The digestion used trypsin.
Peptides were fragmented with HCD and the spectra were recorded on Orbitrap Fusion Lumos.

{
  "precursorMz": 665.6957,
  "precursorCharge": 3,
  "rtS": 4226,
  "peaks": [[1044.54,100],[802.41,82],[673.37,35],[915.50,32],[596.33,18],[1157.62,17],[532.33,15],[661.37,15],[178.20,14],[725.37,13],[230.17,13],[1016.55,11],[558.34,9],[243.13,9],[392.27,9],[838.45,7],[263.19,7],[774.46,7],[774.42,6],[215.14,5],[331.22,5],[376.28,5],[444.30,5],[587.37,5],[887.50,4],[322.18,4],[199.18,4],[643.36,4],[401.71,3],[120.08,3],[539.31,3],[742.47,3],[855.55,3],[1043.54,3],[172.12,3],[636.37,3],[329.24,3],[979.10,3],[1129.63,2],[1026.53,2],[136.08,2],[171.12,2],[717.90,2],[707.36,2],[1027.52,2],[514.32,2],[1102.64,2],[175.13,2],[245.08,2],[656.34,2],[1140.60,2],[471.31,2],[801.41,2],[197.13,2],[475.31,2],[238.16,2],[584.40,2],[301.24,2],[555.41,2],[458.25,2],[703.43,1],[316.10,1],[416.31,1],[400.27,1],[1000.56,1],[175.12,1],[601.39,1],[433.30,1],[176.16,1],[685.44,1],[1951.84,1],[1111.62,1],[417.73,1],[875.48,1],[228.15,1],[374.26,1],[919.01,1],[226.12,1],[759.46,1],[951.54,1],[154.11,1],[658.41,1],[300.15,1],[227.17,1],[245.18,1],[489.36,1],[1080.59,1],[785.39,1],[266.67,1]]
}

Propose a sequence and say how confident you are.
[TMT6plex]-TLNDELEIIEGM[Dioxidation]K[TMT6plex]
How sure: 0.90

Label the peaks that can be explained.
376.28 y1; 539.31 y2; 596.33 y3; 725.37 y4; 838.45 y5; 951.54 y6; 1080.59 y7; 331.22 b1; 444.30 b2; 558.34 b3; 673.37 b4; 802.41 b5; 915.50 b6; 1044.54 b7; 1157.62 b8; 707.36 y4-H2O; 656.34 b4-NH3; 785.39 b5-NH3; 1026.53 b7-H2O; 1027.52 b7-NH3; 1140.60 b8-NH3; 416.31 a2; 774.42 a5; 887.50 a6; 1016.55 a7; 1129.63 a8; 199.18 int(II-CO); 215.14 int(EL-CO); 227.17 int(II); 243.13 int(EL); 245.08 int(DE); 300.15 int(IEG); 230.17 tag ion

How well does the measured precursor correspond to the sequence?
Against the calculated m/z of 665.6955, the error is +0.3 ppm.

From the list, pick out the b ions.
b1, b2, b3, b4, b5, b6, b7 and b8.

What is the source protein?
60 kDa heat shock protein, mitochondrial (Hspd1, P63038), residues 206 to 218.

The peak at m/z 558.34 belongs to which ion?
The identity of the m/z 558.34 peak is b3: the first 3 residues (TLN), charge 1+.